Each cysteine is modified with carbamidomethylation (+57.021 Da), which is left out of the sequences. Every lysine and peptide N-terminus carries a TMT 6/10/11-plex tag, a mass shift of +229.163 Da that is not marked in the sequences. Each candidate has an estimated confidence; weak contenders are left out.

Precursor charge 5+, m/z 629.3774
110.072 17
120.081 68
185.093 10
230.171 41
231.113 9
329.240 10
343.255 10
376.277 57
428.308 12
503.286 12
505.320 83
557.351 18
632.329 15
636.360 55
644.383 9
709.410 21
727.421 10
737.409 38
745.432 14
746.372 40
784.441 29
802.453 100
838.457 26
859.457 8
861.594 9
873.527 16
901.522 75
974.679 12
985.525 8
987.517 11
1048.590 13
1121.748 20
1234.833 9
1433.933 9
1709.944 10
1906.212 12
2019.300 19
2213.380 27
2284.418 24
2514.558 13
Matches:
1) LCENIAGHLKDAQIFIQKK	50%
2) LCENIAGHLKDAQLFIQKK	50%
Mass alone cannot separate the I and L versions.
Neutral mass: 3141.851 Da
Interpreted peaks for the first candidate: {"Imm-H": 110.072, "Imm-F": 120.081, "tag ion": 230.171, "b1+": 343.255, "y1+": 376.277, "b2+": 503.286, "b3+": 632.329, "b4+": 746.372, "b5+": 859.457, "y3+": 861.594, "y4+": 974.679, "b7+": 987.517, "y5+": 1121.748, "y6+": 1234.833, "y8+": 1433.933, "b11+": 1709.944, "y10+": 1906.212, "y11+": 2019.300, "y13+": 2213.380, "y14+": 2284.418}

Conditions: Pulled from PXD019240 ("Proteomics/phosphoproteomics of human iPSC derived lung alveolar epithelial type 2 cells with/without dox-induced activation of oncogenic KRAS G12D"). The sample was prepared from Homo sapiens. Experimental condition: strain: iPSC line with NKX2-1 GFP and SFTPC tdTomato reporters; material: iPSC-derived alveolar epithelial type 2 cells; genotype: doxycycline-inducible KRAS G12D in AAVS1; extract: whole proteome; tmt mix: doxycycline vs vehicle. The proteins were cleaved with trypsin. Data acquired on Q Exactive HF-X. Charge deconvolution was applied to those fragments whose charge was readable.